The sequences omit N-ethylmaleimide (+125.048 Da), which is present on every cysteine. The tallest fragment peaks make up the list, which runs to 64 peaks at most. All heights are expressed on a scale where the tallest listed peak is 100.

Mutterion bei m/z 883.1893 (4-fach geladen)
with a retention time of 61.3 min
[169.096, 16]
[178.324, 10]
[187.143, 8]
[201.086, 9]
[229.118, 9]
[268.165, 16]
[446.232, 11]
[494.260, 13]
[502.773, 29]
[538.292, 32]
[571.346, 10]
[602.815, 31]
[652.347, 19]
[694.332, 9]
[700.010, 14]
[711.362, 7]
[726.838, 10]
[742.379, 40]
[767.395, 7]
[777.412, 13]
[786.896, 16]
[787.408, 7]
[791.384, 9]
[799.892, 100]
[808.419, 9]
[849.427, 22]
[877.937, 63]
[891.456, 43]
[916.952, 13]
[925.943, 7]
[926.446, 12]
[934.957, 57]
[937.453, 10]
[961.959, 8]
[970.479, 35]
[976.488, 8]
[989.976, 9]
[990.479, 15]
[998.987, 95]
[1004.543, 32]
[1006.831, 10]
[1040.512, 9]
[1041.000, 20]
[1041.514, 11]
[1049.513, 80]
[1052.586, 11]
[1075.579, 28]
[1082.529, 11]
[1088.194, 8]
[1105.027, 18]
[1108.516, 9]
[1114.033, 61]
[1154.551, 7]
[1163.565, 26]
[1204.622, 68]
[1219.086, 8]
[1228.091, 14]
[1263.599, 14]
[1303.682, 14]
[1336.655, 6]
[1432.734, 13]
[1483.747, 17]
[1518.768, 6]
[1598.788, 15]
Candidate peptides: {"PAVPEPSVNLAEVETGANGVDGGSTEHSTRPLVDK": "favoured, 65%", "APVPEPSVNLAEVETGANGVDGGSTEHSTRPLVDK": "outside chance, 10%"}
The order of two neighbouring residues is in doubt.
Observed mass: 3528.728 Da
Peak assignments, assuming the first:
169.096 → b2+
201.086 → AE internal
229.118 → EV internal
268.165 → b3+
494.260 → b5+
571.346 → y5+
700.010 → y21+++
742.379 → y14++
777.412 → b8+
791.384 → y15-NH3++
799.892 → y15++
849.427 → y16++
877.937 → y17++
891.456 → b9+
925.943 → y18-H2O++
926.446 → y18-NH3++
934.957 → y18++
961.959 → y19-NH3++
970.479 → y19++
989.976 → y20-H2O++
990.479 → y20-NH3++
998.987 → y20++
1004.543 → b10+
1040.512 → y21-H2O++
1041.000 → y21-NH3++
1049.513 → y21++
1052.586 → y9+
1075.579 → b11+
1088.194 → y32+++
1105.027 → y22-H2O++
1114.033 → y22++
1154.551 → y23-H2O++
1163.565 → y23++
1204.622 → b12+
1219.086 → y24-H2O++
1228.091 → y24++
1263.599 → y25++
1303.682 → b13+
1432.734 → b14+
1483.747 → y14+
1598.788 → y15+

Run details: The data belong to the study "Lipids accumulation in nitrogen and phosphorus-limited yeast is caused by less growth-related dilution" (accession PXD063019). Species listed for the study: Yarrowia lipolytica and Rhodotorula toruloides. The peptides come from proteins digested with trypsin. Which fragmentation method? HCD.